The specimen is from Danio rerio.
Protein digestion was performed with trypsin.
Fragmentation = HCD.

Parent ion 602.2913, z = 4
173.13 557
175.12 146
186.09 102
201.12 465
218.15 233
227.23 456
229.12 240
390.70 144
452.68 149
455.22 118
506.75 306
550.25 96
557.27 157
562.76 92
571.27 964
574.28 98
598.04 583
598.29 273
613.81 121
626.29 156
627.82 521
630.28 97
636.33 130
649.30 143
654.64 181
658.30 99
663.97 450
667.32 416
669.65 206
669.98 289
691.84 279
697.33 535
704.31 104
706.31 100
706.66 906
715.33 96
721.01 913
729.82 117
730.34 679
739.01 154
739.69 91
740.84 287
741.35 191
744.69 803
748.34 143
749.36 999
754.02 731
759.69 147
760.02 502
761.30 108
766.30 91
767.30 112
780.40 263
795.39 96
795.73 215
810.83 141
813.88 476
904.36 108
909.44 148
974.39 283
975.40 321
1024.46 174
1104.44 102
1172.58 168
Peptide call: unidentified